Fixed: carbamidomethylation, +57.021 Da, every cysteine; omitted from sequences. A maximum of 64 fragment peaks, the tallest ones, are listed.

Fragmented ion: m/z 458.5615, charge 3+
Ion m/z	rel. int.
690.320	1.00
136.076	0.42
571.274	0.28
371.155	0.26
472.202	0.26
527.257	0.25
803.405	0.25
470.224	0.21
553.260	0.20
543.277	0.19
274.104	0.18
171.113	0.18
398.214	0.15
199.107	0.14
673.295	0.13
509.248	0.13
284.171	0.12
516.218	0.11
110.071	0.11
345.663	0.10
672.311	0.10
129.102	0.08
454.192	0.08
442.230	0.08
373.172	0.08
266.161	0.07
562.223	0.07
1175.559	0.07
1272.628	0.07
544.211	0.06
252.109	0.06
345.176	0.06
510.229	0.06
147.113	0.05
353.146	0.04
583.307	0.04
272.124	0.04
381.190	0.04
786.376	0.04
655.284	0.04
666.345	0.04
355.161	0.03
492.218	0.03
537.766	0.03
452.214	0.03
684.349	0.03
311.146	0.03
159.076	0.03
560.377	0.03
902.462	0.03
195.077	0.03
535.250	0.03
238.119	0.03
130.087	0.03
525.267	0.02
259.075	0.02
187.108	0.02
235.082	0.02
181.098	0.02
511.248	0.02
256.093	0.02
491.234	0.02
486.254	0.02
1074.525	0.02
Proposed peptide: TPTGDVIYENHK
ID confidence: 99%
Competing matches: none close
Calculated monoisotopic mass: 1372.6623 Da | Precursor mass error: +0.3 ppm | Matched intensity: 88% | Bond coverage: 11 of 11 | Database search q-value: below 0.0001 | Organism: Sordaria macrospora | Precursor neutral mass: 1372.663 Da
Matched peaks:
y5: 690.320
imm(Y): 136.076
b6: 571.274
PTGD internal: 371.155
b5: 472.202
y4: 527.257
y6: 803.405
PTGDV internal: 470.224
b6-H2O: 553.260
a6: 543.277
TGD internal: 274.104
a2: 171.113
y3: 398.214
b2: 199.107
y5-NH3: 673.295
y8²⁺: 509.248
y2: 284.171
imm(H): 110.071
y5²⁺: 345.663
y5-H2O: 672.311
y1-H2O: 129.102
b5-H2O: 454.192
TGDV internal: 373.172
y2-H2O: 266.161
y10: 1175.559
y11: 1272.628
YENH internal: 544.211
NH internal: 252.109
y4-NH3: 510.229
y1: 147.113
PTGDVI internal: 583.307
GDV internal: 272.124
y3-NH3: 381.190
y6-NH3: 786.376
b7-H2O: 666.345
y9²⁺: 537.766
b7: 684.349
TG internal: 159.076
y7: 902.462
y1-NH3: 130.087
b2-H2O: 181.098
TGD-H2O internal: 256.093
y9: 1074.525

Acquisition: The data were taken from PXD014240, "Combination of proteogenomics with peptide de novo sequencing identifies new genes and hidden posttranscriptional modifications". Sample species: Sordaria macrospora. Proteolysis: trypsin.